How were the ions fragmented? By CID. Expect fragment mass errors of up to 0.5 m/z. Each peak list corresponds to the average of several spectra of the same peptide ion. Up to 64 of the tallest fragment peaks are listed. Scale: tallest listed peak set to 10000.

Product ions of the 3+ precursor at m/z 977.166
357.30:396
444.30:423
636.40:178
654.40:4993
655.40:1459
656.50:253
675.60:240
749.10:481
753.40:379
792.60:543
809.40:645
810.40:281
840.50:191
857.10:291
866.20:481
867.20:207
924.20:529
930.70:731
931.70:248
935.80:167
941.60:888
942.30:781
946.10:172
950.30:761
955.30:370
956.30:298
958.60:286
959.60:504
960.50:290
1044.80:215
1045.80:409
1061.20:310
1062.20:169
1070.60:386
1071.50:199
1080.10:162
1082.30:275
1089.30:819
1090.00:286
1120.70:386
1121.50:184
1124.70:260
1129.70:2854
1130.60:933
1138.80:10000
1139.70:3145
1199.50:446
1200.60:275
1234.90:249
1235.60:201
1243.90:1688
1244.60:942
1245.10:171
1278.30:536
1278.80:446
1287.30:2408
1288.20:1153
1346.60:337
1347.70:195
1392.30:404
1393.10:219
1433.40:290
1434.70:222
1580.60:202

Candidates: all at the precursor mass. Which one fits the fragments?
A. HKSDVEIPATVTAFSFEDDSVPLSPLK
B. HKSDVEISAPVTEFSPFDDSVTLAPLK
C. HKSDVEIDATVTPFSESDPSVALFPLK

The answer is A. Matched ions (b and y): 25 for A, 5 for B and 8 for C.

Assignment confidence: 99%
Peak assignments: {"b21++": 1138.80, "y6": 654.40, "b21-H2O++": 1129.70, "b24++": 1287.30, "b23++": 1243.90, "y6 13C": 655.40, "b20++": 1089.30, "b17++": 930.70, "b7": 809.40, "b9-H2O": 959.60, "b14++": 749.10, "b16++": 866.20, "y11": 1199.50, "y4": 444.30, "b26++": 1392.30, "y3": 357.30, "y10": 1070.60, "y7": 753.40, "y12": 1346.60, "y20++": 1061.20, "b7 13C": 810.40, "y11 13C": 1200.60, "b13++": 675.60, "y14": 1580.60, "y10 13C": 1071.50, "y12 13C": 1347.70, "y8": 840.50}